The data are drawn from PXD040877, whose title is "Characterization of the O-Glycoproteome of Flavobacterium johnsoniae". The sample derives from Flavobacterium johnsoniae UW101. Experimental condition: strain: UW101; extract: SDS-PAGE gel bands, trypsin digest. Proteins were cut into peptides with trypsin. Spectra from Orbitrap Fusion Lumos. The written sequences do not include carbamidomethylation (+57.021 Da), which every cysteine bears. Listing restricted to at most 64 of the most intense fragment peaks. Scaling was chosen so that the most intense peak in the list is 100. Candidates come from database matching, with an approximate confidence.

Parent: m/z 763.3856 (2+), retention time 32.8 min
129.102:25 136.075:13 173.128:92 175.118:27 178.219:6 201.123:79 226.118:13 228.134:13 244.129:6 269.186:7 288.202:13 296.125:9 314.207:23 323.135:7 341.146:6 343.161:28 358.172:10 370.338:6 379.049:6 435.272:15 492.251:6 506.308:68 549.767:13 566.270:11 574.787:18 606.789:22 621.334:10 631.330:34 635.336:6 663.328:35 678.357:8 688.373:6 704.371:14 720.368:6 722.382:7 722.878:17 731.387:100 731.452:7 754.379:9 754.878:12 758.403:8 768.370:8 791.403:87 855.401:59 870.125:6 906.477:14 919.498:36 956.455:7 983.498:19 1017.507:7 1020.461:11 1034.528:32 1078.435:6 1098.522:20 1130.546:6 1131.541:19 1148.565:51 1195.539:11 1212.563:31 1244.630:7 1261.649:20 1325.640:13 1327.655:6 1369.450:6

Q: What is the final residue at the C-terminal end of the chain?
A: The residue is arginine (R).

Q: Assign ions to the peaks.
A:
ion	m/z
y1	175.118
y2	288.202
y3	435.272
y4	506.308
y5	621.334
y6	768.370
y7	855.401
y8	983.498
y8 2+	492.251
y9	1098.522
y9 2+	549.767
y10	1212.563
y10 2+	606.789
y11	1325.640
y11 2+	663.328
b2	201.123
b3	314.207
b7	758.403
b9	1020.461
y6-CH4SO	704.371
y7-CH4SO	791.403
y8-CH4SO	919.498
y9-CH4SO	1034.528
y10-CH4SO	1148.565
y10-NH3	1195.539
y10-CH4SO 2+	574.787
y11-CH4SO	1261.649
y11-CH4SO 2+	631.330
a2	173.128
p-CH4SO 2+	731.387
p-H2O 2+	754.379
p-NH3 2+	754.878
internal LN	228.134
internal DK	244.129
internal LND	343.161
internal NDK	358.172

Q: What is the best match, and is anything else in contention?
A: SLLNDKSM(+15.99)DAFIR (99%)

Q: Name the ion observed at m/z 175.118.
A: The signal at m/z 175.118 corresponds to y1, namely the last residue (R), charge 1+.

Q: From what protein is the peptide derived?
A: Fumarate hydratase class I (Fjoh_0881, A5FLK6), residues 199 to 211.

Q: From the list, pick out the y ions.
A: y1, y2, y3, y4, y5, y6, y7, y8, y9, y10 and y11.